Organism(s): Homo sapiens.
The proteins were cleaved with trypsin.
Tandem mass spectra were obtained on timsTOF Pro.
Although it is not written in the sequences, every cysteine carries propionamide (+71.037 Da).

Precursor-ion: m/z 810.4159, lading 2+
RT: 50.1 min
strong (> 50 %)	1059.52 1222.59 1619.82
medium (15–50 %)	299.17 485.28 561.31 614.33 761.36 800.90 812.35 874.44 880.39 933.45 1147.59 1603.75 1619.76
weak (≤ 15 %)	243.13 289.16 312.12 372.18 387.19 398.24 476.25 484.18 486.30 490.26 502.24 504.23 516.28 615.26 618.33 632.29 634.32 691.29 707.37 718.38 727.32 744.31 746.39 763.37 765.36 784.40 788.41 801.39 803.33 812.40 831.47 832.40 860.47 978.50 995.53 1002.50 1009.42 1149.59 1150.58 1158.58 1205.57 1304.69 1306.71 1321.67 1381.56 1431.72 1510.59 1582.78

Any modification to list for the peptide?
Reportable modification: yes; oxidation on M9.

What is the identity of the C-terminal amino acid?
Arginine (R).

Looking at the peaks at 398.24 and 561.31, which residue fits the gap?
It works out to 163.07, which fits tyrosine (Y) (residue mass 163.06).

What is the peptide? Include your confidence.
{"GQLVYGQLM[Oxidation]EPVNR": 0.99}

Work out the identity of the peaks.
- y2, 289.16
- b3, 299.17
- b4, 398.24
- y4, 485.28
- b5, 561.31
- y5, 614.33
- b6, 618.33
- b7, 746.39
- y6, 761.36
- y7, 874.44
- y9-CH4SO, 995.53
- y8, 1002.50
- y9, 1059.52
- y10-NH3, 1205.57
- y10, 1222.59
- y11, 1321.67
- precursor, 1619.82

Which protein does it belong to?
Protein FAM171B (FAM171B, Q6P995), residues 566 to 579.

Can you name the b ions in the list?
b3, b4, b5, b6 and b7.

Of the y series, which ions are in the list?
y2, y4, y5, y6, y7, y8, y9, y10 and y11.

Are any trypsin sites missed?
No missed cleavages.